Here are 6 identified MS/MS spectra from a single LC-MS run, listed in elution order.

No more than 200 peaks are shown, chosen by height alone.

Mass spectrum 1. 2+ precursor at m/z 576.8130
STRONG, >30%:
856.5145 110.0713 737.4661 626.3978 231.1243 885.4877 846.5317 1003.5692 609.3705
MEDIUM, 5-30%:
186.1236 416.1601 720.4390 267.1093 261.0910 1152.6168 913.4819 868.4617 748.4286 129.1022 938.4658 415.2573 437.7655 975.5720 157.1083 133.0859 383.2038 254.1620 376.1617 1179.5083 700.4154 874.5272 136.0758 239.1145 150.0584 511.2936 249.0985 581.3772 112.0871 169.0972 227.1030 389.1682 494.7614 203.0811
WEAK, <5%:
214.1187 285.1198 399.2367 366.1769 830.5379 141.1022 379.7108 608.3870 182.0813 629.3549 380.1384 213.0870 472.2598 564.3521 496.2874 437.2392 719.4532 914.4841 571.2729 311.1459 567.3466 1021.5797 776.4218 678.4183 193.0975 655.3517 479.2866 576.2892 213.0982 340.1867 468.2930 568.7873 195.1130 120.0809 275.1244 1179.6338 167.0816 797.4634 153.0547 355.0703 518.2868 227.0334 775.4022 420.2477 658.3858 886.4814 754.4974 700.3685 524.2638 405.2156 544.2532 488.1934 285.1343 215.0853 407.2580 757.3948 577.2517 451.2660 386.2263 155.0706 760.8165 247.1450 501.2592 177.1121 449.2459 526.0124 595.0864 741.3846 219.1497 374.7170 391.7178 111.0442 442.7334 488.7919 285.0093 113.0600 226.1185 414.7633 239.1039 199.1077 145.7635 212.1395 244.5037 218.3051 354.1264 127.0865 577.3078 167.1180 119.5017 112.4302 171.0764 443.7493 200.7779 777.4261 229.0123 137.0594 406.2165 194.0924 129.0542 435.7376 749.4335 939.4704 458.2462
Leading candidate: RPEILKHEM
P(correct): 0.99
Not ruled out: nothing close
Monoisotopic mass: 1151.6121 Da
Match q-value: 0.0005
Residues the ladder does not order: R1-P2
What each peak is: 150.0584 y1; 416.1601 y3; 544.2532 y4; 254.1620 b2; 383.2038 b3; 496.2874 b4; 609.3705 b5; 737.4661 b6; 874.5272 b7; 437.7655 b7^2; 1003.5692 b8; 261.0910 y2-H2O; 366.1769 b3-NH3; 719.4532 b6-H2O; 720.4390 b6-NH3; 856.5145 b7-H2O; 468.2930 a4; 581.3772 a5; 846.5317 a7; 975.5720 a8; 1152.6168 prec; 340.1867 internal-PEI; 110.0713 imm(H); 112.0871 imm(R-NH3)
Probable second peptide in the scan: NVMRKFHGY (2+), giving 182.0813 y1; 214.1187 b2; 239.1039 y2; 376.1617 y3; 501.2592 b4; 629.3549 b5; 776.4218 b6; 913.4819 b7; 938.4658 y7

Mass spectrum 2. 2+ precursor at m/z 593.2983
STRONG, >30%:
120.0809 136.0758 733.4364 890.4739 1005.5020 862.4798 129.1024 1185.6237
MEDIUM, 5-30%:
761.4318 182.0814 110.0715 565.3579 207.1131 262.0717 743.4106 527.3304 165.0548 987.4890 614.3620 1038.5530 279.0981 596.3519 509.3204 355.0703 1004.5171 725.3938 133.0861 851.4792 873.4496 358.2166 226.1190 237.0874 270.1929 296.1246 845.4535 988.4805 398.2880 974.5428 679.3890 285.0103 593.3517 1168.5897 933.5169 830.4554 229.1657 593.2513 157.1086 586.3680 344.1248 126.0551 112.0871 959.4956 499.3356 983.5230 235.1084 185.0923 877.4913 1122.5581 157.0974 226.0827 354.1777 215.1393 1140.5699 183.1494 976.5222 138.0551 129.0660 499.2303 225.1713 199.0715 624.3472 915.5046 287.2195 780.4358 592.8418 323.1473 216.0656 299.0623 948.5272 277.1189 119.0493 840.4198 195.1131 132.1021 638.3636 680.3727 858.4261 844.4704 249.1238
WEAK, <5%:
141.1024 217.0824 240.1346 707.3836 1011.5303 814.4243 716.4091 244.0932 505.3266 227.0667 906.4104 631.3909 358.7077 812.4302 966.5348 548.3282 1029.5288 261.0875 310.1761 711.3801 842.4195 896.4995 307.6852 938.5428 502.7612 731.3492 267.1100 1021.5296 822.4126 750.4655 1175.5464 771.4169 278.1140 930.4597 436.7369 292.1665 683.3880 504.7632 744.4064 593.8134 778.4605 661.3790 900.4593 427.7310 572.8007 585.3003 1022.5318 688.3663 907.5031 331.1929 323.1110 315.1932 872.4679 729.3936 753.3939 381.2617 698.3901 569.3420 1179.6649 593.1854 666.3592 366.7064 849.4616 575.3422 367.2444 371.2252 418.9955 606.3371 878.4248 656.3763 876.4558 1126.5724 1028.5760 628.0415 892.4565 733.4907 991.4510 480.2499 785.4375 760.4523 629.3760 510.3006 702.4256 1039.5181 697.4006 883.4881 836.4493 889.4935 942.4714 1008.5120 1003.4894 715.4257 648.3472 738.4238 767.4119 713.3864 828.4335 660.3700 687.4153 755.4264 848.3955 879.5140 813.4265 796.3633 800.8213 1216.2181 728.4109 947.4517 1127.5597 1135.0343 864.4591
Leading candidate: RLKESFENY
P(correct): 0.99
Not ruled out: nothing close
Monoisotopic mass: 1184.5826 Da
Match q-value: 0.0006
Residues the ladder does not order: R1-L2
What each peak is: 182.0814 y1; 296.1246 y2; 270.1929 b2; 398.2880 b3; 527.3304 b4; 614.3620 b5; 307.6852 b5^2; 761.4318 b6; 890.4739 b7; 1004.5171 b8; 502.7612 b8^2; 278.1140 y2-H2O; 279.0981 y2-NH3; 381.2617 b3-NH3; 509.3204 b4-H2O; 510.3006 b4-NH3; 596.3519 b5-H2O; 872.4679 b7-H2O; 873.4496 b7-NH3; 436.7369 b7-H2O^2; 987.4890 b8-NH3; 499.3356 a4; 586.3680 a5; 733.4364 a6; 862.4798 a7; 976.5222 a8; 112.0871 imm(R-NH3); 120.0809 imm(F); 136.0758 imm(Y)

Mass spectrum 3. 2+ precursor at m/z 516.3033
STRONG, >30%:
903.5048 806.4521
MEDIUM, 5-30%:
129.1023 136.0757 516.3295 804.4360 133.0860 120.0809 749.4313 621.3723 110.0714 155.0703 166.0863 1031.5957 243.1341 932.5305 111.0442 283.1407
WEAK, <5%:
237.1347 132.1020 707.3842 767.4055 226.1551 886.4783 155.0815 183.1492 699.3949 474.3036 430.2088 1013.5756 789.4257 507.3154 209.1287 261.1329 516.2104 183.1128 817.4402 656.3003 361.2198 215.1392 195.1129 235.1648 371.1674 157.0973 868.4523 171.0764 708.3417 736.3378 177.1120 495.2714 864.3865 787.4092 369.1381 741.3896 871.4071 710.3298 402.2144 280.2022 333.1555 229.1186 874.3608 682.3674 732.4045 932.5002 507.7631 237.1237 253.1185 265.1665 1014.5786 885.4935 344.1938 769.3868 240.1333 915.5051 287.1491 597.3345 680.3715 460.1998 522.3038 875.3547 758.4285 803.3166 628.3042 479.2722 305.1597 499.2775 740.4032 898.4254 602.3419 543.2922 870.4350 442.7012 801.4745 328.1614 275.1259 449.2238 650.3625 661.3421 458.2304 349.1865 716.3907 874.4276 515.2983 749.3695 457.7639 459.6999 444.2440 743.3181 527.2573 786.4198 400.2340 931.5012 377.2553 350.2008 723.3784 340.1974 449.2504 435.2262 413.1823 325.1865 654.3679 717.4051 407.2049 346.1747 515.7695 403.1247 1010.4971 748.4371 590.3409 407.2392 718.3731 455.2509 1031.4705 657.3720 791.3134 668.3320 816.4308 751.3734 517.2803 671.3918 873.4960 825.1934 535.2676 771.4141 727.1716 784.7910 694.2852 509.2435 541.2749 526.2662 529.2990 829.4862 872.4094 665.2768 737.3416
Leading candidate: KPGQFIRSV
P(correct): 0.99
Not ruled out: nothing close
Monoisotopic mass: 1030.5924 Da
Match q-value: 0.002
Residues the ladder does not order: R7-S8
What each peak is: 361.2198 y3; 474.3036 y4; 621.3723 y5; 749.4313 y6; 806.4521 y7; 903.5048 y8; 226.1551 b2; 671.3918 b6; 457.7639 b8^2; 344.1938 y3-NH3; 732.4045 y6-NH3; 789.4257 y7-NH3; 885.4935 y8-H2O; 886.4783 y8-NH3; 209.1287 b2-NH3; 265.1665 b3-H2O; 541.2749 b5-NH3; 654.3679 b6-NH3; 449.2504 b8-NH3^2; 1031.5957 prec; 155.0815 internal-PG; 283.1407 internal-PGQ; 333.1555 internal-GQF; 430.2088 internal-PGQF; 543.2922 internal-PGQFI; 699.3949 internal-PGQFIR; 120.0809 imm(F)

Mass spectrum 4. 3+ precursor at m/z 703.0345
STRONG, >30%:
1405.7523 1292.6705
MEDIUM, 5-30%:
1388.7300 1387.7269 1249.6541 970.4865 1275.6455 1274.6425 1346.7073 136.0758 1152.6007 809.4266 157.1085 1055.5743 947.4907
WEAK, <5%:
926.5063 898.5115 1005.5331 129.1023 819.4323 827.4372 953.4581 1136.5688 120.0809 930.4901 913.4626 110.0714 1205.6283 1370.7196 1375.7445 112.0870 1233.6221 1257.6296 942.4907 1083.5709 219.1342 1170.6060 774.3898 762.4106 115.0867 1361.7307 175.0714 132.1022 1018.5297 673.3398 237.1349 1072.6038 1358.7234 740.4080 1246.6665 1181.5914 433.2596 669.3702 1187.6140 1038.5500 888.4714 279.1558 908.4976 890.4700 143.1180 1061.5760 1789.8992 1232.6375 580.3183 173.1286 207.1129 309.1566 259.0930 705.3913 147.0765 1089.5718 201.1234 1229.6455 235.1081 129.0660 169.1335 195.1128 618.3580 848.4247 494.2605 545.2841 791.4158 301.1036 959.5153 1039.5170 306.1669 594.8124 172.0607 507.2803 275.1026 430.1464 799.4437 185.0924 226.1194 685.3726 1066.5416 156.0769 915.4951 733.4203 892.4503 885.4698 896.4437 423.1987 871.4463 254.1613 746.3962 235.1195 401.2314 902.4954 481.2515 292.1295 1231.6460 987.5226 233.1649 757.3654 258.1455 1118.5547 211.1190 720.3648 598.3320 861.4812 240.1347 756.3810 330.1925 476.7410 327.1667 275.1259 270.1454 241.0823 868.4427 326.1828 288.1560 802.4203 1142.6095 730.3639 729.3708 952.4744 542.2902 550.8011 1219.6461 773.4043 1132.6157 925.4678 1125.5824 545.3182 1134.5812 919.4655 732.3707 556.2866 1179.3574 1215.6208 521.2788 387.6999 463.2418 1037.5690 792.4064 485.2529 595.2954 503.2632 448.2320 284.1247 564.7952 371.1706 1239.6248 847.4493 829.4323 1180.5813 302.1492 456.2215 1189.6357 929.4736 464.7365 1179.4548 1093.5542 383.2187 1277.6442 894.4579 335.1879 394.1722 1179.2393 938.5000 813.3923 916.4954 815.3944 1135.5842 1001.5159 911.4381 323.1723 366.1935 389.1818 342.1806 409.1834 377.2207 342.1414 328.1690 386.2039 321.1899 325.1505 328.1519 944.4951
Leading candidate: ARPVSSAASVYAGAGGSGSRISV
P(correct): 0.90
Not ruled out: nothing close
Monoisotopic mass: 2106.0818 Da
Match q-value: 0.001
Residues the ladder does not order: A1-S6, G18-R20, I21-V23
What each peak is: 618.3580 y6; 705.3913 y7; 762.4106 y8; 819.4323 y9; 890.4700 y10; 947.4907 y11; 1018.5297 y12; 1181.5914 y13; 598.3320 b6; 669.3702 b7; 335.1879 b7^2; 740.4080 b8; 827.4372 b9; 926.5063 b10; 1089.5718 b11; 545.2841 b11^2; 1789.8992 b20; 929.4736 y11-H2O; 211.1190 b2-NH3; 580.3183 b6-H2O; 326.1828 b7-H2O^2; 809.4266 b9-H2O; 908.4976 b10-H2O; 799.4437 a9; 898.5115 a10; 1061.5760 a11; 112.0870 imm(R-NH3); 136.0758 imm(Y)

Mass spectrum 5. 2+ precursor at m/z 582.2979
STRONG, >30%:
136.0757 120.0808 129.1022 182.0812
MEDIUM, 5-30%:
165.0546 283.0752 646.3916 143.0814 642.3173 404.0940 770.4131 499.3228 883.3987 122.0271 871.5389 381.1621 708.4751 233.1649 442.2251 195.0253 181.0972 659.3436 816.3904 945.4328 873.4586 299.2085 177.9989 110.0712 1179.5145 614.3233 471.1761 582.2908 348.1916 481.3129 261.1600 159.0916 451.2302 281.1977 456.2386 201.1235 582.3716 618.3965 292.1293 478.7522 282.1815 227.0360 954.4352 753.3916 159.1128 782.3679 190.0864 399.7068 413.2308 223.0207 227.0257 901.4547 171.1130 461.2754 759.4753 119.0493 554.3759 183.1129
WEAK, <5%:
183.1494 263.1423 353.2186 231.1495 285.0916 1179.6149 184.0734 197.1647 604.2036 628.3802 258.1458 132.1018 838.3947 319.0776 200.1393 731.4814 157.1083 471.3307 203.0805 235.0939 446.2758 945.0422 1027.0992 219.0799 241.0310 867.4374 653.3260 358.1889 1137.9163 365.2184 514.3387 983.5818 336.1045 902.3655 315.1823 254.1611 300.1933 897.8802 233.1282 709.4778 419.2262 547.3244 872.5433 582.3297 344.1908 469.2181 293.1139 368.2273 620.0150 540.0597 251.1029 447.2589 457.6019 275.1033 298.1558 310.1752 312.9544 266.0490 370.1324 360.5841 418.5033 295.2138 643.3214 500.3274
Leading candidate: RPAMWKMML
P(correct): 0.90
Not ruled out: nothing close
Monoisotopic mass: 1162.5813 Da
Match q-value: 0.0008
Residues the ladder does not order: R1-P2, A3-M4
What each peak is: 132.1018 y1; 263.1423 y2; 254.1611 b2; 456.2386 b4; 642.3173 b5; 770.4131 b6; 901.4547 b7; 451.2302 b7^2; 753.3916 b6-NH3; 442.2251 b7-H2O^2; 614.3233 a5; 873.4586 a7; 159.0916 imm(W); 643.3214 b5 iso1

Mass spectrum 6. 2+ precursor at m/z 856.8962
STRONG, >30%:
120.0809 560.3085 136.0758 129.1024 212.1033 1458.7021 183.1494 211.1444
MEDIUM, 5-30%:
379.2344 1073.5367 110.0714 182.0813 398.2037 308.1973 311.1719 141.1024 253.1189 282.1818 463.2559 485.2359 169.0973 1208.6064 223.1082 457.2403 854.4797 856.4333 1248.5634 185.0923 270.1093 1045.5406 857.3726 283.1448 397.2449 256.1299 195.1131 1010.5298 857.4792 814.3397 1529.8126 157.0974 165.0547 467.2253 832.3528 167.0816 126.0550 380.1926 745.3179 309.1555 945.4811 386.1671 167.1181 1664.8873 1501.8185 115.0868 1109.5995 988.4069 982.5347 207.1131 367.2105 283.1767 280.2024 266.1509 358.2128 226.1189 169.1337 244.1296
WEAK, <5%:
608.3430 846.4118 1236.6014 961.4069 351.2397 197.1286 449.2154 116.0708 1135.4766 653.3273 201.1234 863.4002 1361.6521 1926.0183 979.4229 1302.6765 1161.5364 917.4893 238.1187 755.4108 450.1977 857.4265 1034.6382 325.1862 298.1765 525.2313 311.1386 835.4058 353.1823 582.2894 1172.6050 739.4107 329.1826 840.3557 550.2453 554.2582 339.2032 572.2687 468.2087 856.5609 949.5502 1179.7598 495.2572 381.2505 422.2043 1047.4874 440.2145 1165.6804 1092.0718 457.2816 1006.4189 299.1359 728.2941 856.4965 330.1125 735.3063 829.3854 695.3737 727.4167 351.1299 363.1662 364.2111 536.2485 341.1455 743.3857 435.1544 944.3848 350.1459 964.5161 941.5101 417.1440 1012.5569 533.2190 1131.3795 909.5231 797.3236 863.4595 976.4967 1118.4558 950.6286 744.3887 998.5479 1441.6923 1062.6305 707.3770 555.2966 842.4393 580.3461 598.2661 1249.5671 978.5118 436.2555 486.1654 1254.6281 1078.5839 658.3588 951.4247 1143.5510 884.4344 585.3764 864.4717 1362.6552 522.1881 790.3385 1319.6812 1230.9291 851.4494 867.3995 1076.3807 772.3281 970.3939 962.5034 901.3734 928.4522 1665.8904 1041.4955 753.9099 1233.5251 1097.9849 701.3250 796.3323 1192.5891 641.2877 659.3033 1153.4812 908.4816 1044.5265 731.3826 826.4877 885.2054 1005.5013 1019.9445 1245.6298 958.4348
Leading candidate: SSPNVSSMESFPPLAY
P(correct): 0.90
Not ruled out: nothing close
Monoisotopic mass: 1711.7763 Da
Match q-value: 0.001
Residues the ladder does not order: S1-N4, E9-S10, P13-L14
What each peak is: 182.0813 y1; 253.1189 y2; 463.2559 y4; 560.3085 y5; 707.3770 y6; 386.1671 b4; 485.2359 b5; 572.2687 b6; 659.3033 b7; 790.3385 b8; 1006.4189 b10; 1153.4812 b11; 467.2253 b5-H2O; 468.2087 b5-NH3; 554.2582 b6-H2O; 641.2877 b7-H2O; 772.3281 b8-H2O; 901.3734 b9-H2O; 988.4069 b10-H2O; 1135.4766 b11-H2O; 244.1296 a3; 457.2403 a5; 282.1818 internal-PLA; 299.1359 internal-SPN; 308.1973 internal-PPL; 311.1719 internal-PNV; 379.2344 internal-PPLA; 398.2037 internal-SPNV; 435.1544 internal-SSME; 120.0809 imm(F); 136.0758 imm(Y)

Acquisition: Sample source (organism): Homo sapiens. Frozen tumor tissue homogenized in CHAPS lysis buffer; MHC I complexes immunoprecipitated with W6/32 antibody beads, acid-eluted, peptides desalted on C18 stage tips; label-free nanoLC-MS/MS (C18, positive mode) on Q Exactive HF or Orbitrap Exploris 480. Recorded for this sample: material: lung tumor tissue; clinical group: non-small cell lung carcinoma; extract: MHC class I immunoprecipitation (W6/32), eluted peptides. The peptides were measured without protease digestion.